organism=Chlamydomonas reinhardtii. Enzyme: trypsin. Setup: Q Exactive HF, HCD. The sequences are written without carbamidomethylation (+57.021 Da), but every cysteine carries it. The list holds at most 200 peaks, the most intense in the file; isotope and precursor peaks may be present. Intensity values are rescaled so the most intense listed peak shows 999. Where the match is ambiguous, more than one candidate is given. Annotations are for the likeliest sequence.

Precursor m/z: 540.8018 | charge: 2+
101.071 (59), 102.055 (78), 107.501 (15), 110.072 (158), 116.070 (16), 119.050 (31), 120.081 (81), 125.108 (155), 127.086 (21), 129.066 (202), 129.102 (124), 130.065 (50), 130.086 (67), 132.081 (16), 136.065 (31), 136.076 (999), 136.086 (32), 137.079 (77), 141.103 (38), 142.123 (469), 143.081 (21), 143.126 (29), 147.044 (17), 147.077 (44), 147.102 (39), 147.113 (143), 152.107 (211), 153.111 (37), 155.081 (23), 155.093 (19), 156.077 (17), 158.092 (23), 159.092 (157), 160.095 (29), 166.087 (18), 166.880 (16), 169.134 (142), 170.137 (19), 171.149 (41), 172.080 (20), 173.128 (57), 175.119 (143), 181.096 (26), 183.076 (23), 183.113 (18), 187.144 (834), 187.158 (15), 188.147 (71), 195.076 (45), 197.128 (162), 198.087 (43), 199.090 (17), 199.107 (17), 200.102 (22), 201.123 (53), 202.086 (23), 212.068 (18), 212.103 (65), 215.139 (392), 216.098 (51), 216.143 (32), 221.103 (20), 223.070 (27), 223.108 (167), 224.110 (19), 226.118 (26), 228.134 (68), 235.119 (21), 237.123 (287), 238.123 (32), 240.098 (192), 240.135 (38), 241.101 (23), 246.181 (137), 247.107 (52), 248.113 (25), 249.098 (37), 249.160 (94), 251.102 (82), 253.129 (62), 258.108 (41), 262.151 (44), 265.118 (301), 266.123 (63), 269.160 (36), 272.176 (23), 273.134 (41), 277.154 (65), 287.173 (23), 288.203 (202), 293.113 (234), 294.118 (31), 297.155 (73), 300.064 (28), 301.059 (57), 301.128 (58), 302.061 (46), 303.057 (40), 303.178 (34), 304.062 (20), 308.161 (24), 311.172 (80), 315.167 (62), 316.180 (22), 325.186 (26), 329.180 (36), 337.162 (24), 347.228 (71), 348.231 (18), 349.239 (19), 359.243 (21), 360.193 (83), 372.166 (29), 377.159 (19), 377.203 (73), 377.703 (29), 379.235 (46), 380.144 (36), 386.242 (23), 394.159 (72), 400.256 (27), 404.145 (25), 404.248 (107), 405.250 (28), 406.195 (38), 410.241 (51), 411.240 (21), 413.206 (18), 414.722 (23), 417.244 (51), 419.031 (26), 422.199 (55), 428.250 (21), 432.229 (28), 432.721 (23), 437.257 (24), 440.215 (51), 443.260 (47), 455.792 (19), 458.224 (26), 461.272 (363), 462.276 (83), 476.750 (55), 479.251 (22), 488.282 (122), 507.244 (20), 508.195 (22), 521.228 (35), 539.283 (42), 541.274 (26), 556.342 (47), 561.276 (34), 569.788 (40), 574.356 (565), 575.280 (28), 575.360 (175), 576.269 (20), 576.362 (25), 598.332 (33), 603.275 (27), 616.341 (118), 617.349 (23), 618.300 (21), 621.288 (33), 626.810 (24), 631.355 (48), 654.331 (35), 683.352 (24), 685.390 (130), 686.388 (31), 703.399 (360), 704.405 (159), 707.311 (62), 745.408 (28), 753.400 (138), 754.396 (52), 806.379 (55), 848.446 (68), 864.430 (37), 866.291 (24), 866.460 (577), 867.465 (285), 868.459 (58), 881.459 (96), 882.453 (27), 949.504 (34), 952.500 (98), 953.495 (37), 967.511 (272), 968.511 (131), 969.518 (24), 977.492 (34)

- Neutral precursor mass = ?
  M = (m/z − 1.00728) × 2 = 1079.589 Da.

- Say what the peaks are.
    136.08 imm Y
  187.14 a2
  866.46 y8
  574.36 y6
  215.14 b2
  461.27 y5
  703.40 y7
  265.12 internal-TY
  237.12 internal-TY-CO
  867.47 y8 isotope
  967.51 y9
  293.11 internal-YE
  575.36 y6 isotope
  197.13 b2-H2O
  704.41 y7 isotope
  147.11 y1
  246.18 y2
  968.51 y9 isotope
  685.39 y7-H2O
  129.10 y1-H2O
  404.25 y4
  462.28 y5 isotope
  360.19 b3-H2O
  102.06 imm E
  137.08 imm Y isotope
  394.16 internal-TYE
  188.15 a2 isotope
  347.23 y3
  228.13 internal-LGG
  848.45 y8-H2O
  130.09 y1-NH3
  266.12 internal-TY isotope
  315.17 internal-GGTV
  173.13 internal-TV-CO
  201.12 internal-TV
  247.11 internal-TY-H2O
  216.10 internal-GGT
  556.34 y6-H2O
  443.26 y5-H2O
  198.09 internal-GGT-H2O
  406.20 internal-YEL
  329.18 internal-LGGT
  949.50 y9-H2O
  216.14 b2 isotope
  686.39 y7-H2O isotope
  294.12 internal-YE isotope
  405.25 y4 isotope
  576.36 y6 2nd isotope
  969.52 y9 2nd isotope
  386.24 y4-H2O
  479.25 a4
  507.24 b4
  348.23 y3 isotope
  183.11 internal-TV-H2O

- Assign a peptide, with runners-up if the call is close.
  LTYELGGTVK (prob. 99%)

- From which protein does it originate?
  ABC transporter domain-containing protein (CHLRE_14g618400v5, A0A2K3CXR7), residues 972 to 981.

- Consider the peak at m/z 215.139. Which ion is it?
  m/z: 215.139 | Ion: b2 | Description: the first 2 residues (LT), charge 1+

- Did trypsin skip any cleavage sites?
  None present.